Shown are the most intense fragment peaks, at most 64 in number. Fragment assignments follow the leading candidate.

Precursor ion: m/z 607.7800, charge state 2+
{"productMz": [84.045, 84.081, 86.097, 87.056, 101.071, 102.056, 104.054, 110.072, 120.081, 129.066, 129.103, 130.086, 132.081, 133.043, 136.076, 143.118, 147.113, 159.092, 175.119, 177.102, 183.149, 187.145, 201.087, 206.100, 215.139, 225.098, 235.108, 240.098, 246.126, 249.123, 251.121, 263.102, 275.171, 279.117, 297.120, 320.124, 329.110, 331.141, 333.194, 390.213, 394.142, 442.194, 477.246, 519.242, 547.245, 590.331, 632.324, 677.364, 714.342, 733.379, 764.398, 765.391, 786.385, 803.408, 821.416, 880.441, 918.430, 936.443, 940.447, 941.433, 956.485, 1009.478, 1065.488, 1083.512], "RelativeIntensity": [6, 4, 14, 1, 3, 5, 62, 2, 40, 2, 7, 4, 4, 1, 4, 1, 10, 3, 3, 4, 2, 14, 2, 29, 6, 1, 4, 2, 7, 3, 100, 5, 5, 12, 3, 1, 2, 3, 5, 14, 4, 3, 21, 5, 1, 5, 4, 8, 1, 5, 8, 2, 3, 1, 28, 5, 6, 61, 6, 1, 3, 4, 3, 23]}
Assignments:
m/z 147.11: y1 +K
m/z 333.19: y2 +W
m/z 390.21: y3 +G
m/z 477.25: y4 +S
m/z 590.33: y5 +I
m/z 677.36: y6 +S
m/z 764.40: y7 +S
m/z 821.42: y8 +G
m/z 936.44: y9 +D
m/z 1083.51: y10 +F
m/z 279.12: b2 +MF
m/z 394.14: b3 +D
m/z 129.10: y1-18
m/z 130.09: y1-17
m/z 803.41: y8-18
m/z 918.43: y9-18
m/z 251.12: a2
m/z 235.11: int(FD-28)
m/z 263.10: int(FD)
m/z 320.12: int(FDG)
m/z 331.14: int(SGW)
m/z 84.08: imm K-17
m/z 86.10: imm L/I
m/z 104.05: imm M
m/z 120.08: imm F
m/z 159.09: imm W
m/z 765.39: y7 isotope
Best hit: MFDGSSISGWK
Certainty: 99%
Chemical formula: C54H79N13O17S | Calculated mass: 1213.5438 Da | Backbone bonds with an ion: 10 of 10 | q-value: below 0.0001 | Neutral mass: 1213.545 Da

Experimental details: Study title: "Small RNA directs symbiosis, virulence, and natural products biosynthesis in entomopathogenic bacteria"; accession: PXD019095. The sample comes from Photorhabdus laumondii. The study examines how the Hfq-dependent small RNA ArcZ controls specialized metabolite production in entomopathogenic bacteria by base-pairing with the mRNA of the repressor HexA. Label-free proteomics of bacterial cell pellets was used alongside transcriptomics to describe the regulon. Digestion protease: trypsin. The instrument was Q Exactive.